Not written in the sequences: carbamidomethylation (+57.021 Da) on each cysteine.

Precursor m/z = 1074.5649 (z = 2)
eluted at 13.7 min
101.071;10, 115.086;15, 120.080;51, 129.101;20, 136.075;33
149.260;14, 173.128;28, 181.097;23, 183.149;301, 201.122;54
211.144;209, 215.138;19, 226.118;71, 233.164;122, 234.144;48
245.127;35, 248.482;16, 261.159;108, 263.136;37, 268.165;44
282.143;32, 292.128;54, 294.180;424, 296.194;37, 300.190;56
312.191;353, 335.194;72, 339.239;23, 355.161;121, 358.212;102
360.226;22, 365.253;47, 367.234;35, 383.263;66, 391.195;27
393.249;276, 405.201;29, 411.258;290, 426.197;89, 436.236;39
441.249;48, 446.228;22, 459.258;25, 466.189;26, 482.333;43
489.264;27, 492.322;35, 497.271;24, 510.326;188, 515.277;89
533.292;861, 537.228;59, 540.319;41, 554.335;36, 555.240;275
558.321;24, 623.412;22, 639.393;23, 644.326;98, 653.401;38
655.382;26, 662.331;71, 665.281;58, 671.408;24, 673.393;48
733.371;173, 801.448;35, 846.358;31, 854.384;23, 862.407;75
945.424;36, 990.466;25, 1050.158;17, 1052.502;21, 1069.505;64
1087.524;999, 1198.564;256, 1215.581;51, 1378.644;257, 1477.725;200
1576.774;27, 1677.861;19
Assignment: LFPITVVYQPQEAEPTTSK
How sure: 0.99
Modifications: none; Share of listed intensity explained: 83%; Cleavages seen: 16 of 18; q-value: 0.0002; Measured neutral mass: 2147.115 Da; Order not shown by the fragments: L1-F2, S18-K19
Identified fragments:
1087.524 y10
533.292 y5
294.180 internal PIT-H2O
312.191 internal PIT
183.149 internal PI-CO
411.258 internal PITV
555.240 internal PQEAE
1378.644 y12
1198.564 y11-NH3
211.144 internal PI
1477.725 y13
510.326 internal PITVV
733.371 y7
233.164 a2
355.161 internal PQE
261.159 b2
358.212 b3
644.326 y6-H2O
426.197 internal PQEA
515.277 y5-H2O
862.407 y8
335.194 y3
662.331 y6
226.118 internal QP
1069.505 y10-H2O
300.190 internal TVV
201.122 internal TV
292.128 internal YQ
1215.581 y11
120.080 Imm-F
673.393 internal PITVVY
234.144 y2
436.236 y4
653.401 b6-H2O
263.136 internal VY
554.335 b5-H2O
245.127 internal FP
136.075 Imm-Y
173.128 internal TV-CO
391.195 internal VYQ
1576.774 y14
990.466 y9
459.258 internal FPIT
671.408 b6
129.101 y1-H2O
215.138 internal IT
1677.861 y15
101.071 Imm-Q

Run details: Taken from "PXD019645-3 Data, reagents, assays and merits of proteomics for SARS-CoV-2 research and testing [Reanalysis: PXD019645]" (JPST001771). Sample conditions: material: cells. Digestion enzyme: trypsin. Tandem mass spectra were obtained on Orbitrap Fusion Lumos.